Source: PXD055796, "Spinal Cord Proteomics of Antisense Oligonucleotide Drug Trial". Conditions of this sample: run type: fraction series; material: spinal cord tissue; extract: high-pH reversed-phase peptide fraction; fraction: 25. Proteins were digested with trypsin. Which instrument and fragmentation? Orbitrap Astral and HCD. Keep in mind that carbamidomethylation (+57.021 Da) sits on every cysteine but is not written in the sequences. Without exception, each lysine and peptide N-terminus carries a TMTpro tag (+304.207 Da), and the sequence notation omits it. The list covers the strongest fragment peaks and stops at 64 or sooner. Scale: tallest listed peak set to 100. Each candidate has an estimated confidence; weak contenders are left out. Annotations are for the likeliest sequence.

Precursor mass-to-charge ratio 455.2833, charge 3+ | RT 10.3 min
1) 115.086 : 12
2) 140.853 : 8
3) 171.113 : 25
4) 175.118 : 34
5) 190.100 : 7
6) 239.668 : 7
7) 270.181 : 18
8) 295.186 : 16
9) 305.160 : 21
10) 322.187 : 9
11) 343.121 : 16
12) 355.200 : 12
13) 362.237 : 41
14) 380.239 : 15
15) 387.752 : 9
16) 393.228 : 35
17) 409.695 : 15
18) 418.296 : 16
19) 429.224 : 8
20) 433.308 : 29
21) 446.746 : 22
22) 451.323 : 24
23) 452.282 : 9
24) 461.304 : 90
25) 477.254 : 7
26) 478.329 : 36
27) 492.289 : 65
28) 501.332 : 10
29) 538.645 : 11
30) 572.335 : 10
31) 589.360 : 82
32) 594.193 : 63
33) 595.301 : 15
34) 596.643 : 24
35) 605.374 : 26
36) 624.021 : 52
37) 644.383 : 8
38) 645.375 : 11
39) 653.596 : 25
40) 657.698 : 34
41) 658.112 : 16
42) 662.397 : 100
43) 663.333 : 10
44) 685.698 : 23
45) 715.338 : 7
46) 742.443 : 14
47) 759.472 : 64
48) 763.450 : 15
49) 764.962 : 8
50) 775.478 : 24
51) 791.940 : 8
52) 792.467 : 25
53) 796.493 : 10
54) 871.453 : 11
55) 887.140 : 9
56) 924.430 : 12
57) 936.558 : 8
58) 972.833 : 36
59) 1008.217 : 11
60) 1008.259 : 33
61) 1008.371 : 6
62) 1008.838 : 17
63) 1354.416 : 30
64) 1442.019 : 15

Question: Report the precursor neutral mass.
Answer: Evaluating 3 × (m/z − 1.00728) gives 1362.828 Da.

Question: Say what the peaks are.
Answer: {"171.113": "internal-LG", "175.118": "y1+", "270.181": "internal-GLV", "305.160": "y2-NH3+", "322.187": "y2+", "362.237": "b1+", "393.228": "y3+", "433.308": "a2+", "452.282": "y8++", "461.304": "b2+", "492.289": "y4+", "572.335": "b3-NH3+", "589.360": "b3+", "605.374": "y5+", "645.375": "y6-NH3+", "662.397": "y6+", "742.443": "b5-NH3+", "759.472": "b5+", "775.478": "y7+"}

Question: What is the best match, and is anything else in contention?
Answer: GVQLGLVAFR [99%]

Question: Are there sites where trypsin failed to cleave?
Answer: Zero.

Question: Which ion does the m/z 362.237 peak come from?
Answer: Ion: b1+. m/z: 362.237. Corresponds to the first residue (G), charge 1+.